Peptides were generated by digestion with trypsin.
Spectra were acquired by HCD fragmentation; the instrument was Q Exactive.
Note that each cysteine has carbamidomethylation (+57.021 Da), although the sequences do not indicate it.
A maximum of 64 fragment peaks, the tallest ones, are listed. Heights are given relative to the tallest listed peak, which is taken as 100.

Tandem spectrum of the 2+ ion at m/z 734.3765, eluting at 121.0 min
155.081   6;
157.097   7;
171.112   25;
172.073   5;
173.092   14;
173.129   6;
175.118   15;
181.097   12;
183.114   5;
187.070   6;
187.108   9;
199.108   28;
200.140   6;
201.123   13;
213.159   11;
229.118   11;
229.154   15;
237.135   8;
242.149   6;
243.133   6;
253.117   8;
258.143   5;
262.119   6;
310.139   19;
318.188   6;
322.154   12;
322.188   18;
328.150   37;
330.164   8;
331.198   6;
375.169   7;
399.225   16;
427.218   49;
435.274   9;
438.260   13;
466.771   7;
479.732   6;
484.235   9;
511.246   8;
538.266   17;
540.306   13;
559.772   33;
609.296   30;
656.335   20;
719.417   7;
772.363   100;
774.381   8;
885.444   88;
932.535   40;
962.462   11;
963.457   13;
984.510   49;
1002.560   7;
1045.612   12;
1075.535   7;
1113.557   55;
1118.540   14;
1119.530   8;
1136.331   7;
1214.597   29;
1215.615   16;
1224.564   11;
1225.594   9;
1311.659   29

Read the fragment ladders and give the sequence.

Precursor m/z 734.3765, charge 2+, neutral mass 1466.738 Da.

For the y series, read from the C-terminus and start from water plus a proton (19.018):
y1 175.118: +156.100 = R
y2 322.188: +147.070 = F
y4 538.266: +216.078 = tentatively D + T, or E + S, order unknown
y5 609.296: +71.030 = A
y6 772.363: +163.067 = Y
y7 885.444: +113.081 = L/I
y8 984.510: +99.066 = V
y9 1113.557: +129.047 = E
y10 1214.597: +101.040 = T
y11 1311.659: +97.062 = P
Difference between MH+ and the last y ion: 156.09 = tentatively R, or G + V, order unknown

b ions read from the N-terminal end; the starting point is a proton (1.007):
b ion 157.097: +156.090 = tentatively R, or G + V, order unknown
b ion 484.235: +327.138 = an unresolved gap

Reading, N- to C-terminus: [156.090]PTEVLYA[216.078]FR (unresolved stretches are given as masses). Leu and Ile weigh the same, so both are written L.

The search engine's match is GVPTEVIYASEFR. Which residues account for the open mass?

The gap of 156.090 is GV, calculated 156.090.
The gap of 216.078 is SE, calculated 216.075.
Whole peptide: calculated 1466.741 Da, measured 1466.738.

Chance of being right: 0.99
Interpreted peaks:
- 772.363: y6
- 885.444: y7
- 1113.557: y9
- 427.218: internal-VPTE
- 984.510: y8
- 328.150: internal-PTE
- 609.296: y5
- 1214.597: y10
- 1311.659: y11
- 199.108: internal-PT
- 171.112: internal-PT-CO
- 656.335: y11^2+
- 310.139: internal-PTE-H2O
- 322.188: y2
- 538.266: y4
- 175.118: y1
- 201.123: internal-EV-CO
- 181.097: internal-PT-H2O
- 213.159: internal-VI
- 229.118: internal-EV
- 484.235: b5
- 330.164: internal-TEV
- 157.097: b2